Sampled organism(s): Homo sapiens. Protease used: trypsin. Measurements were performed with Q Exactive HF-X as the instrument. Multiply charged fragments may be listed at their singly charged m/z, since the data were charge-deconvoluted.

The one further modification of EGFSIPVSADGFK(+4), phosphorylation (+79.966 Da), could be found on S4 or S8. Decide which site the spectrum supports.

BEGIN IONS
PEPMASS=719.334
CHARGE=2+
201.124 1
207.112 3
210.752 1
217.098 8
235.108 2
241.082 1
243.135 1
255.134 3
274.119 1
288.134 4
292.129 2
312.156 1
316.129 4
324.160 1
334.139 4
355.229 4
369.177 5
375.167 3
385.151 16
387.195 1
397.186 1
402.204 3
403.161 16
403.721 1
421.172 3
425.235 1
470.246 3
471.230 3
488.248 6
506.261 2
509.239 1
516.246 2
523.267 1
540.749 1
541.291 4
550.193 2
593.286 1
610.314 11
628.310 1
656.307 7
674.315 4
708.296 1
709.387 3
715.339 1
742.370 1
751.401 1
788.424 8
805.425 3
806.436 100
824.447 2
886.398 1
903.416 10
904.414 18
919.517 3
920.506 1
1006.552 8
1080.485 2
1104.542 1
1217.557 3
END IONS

The answer is S8, corresponding to EGFSIPVS(ph)ADGFK(+4). The signal assigned to b4+ at 421.172, y6+ at 708.296 and y8+ at 904.414 is compatible with S8 and not with S4.

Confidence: almost certain, 99%
Peaks accounted for: 806.436 (y8-H3PO4+), 904.414 (y8+), 403.161 (b4-H2O+), 610.314 (y6-H3PO4+), 217.098 (internal FS-H2O), 1006.552 (y10-H3PO4+), 316.129 (b3-H2O+), 334.139 (b3+), 355.229 (y3+), 541.291 (y5+), 919.517 (y9-H3PO4+), 470.246 (y4+), 709.387 (y7-H3PO4+), 207.112 (internal FS-CO), 421.172 (b4+), 550.193 (internal PVS(ph)AD), 235.108 (internal FS), 292.129 (internal GFS), 516.246 (b5-H2O+), 274.119 (internal GFS-H2O), 201.124 (internal SI), 403.721 (y8-H3PO4++), 708.296 (y6+), 886.398 (y8-H2O+), 1104.542 (y10+)